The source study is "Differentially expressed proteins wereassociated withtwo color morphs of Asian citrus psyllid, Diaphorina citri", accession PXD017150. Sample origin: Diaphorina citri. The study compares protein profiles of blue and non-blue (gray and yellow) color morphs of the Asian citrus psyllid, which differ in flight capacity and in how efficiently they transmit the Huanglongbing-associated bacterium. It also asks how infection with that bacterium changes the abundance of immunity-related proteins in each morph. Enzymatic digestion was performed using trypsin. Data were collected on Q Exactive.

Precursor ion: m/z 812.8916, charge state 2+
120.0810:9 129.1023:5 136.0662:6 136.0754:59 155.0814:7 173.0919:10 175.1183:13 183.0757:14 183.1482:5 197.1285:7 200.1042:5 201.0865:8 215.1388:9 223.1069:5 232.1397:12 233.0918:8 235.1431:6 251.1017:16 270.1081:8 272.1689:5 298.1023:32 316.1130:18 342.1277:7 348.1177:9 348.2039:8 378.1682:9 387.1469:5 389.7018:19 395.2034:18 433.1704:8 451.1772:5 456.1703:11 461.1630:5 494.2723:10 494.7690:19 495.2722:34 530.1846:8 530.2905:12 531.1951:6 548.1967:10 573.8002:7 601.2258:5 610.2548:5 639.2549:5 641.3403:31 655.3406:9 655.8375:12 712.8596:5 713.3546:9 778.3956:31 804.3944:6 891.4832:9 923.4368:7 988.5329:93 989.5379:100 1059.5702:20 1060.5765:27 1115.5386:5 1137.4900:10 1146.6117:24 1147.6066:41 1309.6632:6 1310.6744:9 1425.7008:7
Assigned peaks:
175.1183  y1+ +R
232.1397  y2+ +G
395.2034  y3+ +Y
494.2723  y4+ +V
641.3403  y5+ +F
778.3956  y6+ +H
891.4832  y7+ +L
988.5329  y8+ +P
494.7690  y8++
1059.5702  y9+ +A
530.2905  y9++
1146.6117  y10+ +S
573.8002  y10++
1309.6632  y11+ +Y
655.3406  y11++
712.8596  y12++ +D
201.0865  b2+ +EA
316.1130  b3+ +D
183.0757  b2-H2O+
298.1023  b3-H2O+
461.1630  b4-H2O+
548.1967  b5-H2O+
173.0919  a2+
223.1069  internal YS-CO
233.0918  internal YS-H2O
251.1017  internal YS
348.2039  internal PLH
495.2722  internal PLHF
120.0810  immonium F
136.0754  immonium Y
655.8375  y11++ isotope
713.3546  y12++ isotope
989.5379  y8+ isotope
1060.5765  y9+ isotope
1310.6744  y11+ isotope
Top hit: EADYSAPLHFVYGR
Confidence: 99%
PTMs: none
Chemical formula: C75H105N19O22
Monoisotopic mass: 1623.7682 Da
Mass error: +0.3 ppm
Protein: Chitinase-like protein EN03 (LOC103523836, A0A3Q0JKF3)
Residues: 252-265
Observed mass: 1623.769 Da
Order not fixed by the main ion series: E1-A2